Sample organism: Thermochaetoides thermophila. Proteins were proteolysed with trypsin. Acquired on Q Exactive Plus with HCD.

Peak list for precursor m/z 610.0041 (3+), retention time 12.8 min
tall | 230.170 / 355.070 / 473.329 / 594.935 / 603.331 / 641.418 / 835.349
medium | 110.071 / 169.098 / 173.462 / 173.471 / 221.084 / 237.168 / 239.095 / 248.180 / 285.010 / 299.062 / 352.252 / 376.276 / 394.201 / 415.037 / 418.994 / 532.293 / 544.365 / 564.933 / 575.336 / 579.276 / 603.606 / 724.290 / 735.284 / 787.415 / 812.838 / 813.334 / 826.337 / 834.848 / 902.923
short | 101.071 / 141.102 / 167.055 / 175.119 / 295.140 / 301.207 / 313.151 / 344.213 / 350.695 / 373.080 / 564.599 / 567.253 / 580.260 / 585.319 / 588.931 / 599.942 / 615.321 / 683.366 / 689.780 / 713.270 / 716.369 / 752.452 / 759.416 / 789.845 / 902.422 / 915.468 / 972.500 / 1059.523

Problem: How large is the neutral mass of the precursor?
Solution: The value is 1826.990 Da, the product of (m/z − 1.00728) and 3.

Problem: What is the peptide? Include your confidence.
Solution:
* (+229.16)-ASGSAPSQGSQPAPK(+229.16), 99%

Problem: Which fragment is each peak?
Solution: 376.276 (y1 +K(+229.16)), 473.329 (y2 +P), 237.168 (y2++), 544.365 (y3 +A), 641.418 (y4 +P), 301.207 (b1 +(+229.16)-A), 532.293 (b4 +SGS), 603.331 (b5 +A), 787.415 (b7 +PS), 915.468 (b8 +Q), 972.500 (b9 +G), 1059.523 (b10 +S), 752.452 (y5-NH3), 683.366 (y12-H2O++), 585.319 (b5-H2O), 575.336 (a5), 759.416 (a7), 295.140 (internal-PSQ-H2O), 313.151 (internal-PSQ), 101.071 (imm Q), 230.170 (tag ion)

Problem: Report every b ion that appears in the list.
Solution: b1, b4, b5, b7, b8, b9 and b10.